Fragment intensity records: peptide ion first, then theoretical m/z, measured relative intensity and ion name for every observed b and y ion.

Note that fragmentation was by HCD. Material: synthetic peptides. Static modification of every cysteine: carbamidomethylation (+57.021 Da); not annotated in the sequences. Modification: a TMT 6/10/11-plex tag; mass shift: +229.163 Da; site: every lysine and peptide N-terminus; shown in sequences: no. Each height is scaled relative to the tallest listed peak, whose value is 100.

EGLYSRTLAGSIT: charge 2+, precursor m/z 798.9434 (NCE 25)
    233.150 4 "y2"
    359.213 21 "b1"
    377.203 1 "y4"
    416.234 4 "b2"
    448.240 3 "y5"
    468.261 6 "b6++"
    518.785 4 "b7++"
    529.318 9 "b3"
    561.324 2 "y6"
    575.327 5 "b8++"
    610.845 16 "b9++"
    639.356 7 "b10++"
    682.872 41 "b11++"
    692.382 5 "b4"
    739.414 100 "b12++"
    779.414 2 "b5"
    905.505 2 "y9"
    1068.568 4 "y10"
    1238.674 5 "y12"

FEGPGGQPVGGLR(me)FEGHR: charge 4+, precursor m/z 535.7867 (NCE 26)
    377.239 1 "b1"
    413.563 32 "y11+++"
    493.270 1 "y8++"
    506.281 4 "b2"
    521.781 16 "y9++"
    526.615 2 "y15+++"
    563.303 19 "b3"
    571.315 7 "y10++"
    619.841 100 "y11++"
    683.871 2 "y12++"
    712.381 1 "y13++"
    717.377 8 "b5"
    740.892 2 "y14++"
    748.415 2 "b13++"
    774.398 6 "b6"
    902.457 9 "b7"

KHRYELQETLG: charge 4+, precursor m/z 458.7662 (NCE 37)
    189.123 12 "y2"
    294.218 2 "b1++"
    348.555 1 "b4+++"
    362.747 3 "b2++"
    391.570 58 "b5+++"
    429.264 28 "b6+++"
    440.798 5 "b3++"
    471.950 100 "b7+++"
    514.965 50 "b8+++"
    522.329 2 "b4++"
    548.647 8 "b9+++"
    586.342 4 "b10+++"
    586.851 30 "b5++"
    643.393 25 "b6++"
    707.422 33 "b7++"
    771.943 16 "b8++"

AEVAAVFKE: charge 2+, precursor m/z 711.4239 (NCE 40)
    301.207 49 "b1"
    430.250 98 "b2"
    505.318 23 "y2"
    529.318 33 "b3"
    600.355 42 "b4"
    637.897 3 "b8++"
    652.387 28 "y3"
    671.393 100 "b5"
    751.455 34 "y4"
    770.461 30 "b6"
    822.492 12 "y5"
    893.529 13 "y6"
    917.529 5 "b7"
    992.598 12 "y7"
    1121.640 9 "y8"

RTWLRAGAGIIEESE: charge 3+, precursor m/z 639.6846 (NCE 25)
    148.060 41 "y1"
    235.092 77 "y2"
    244.163 3 "b2++"
    364.135 9 "y3"
    493.178 5 "y4"
    656.396 23 "b10++"
    712.938 46 "b11++"
    777.459 65 "b12++"
    841.981 100 "b13++"
    885.497 33 "b14++"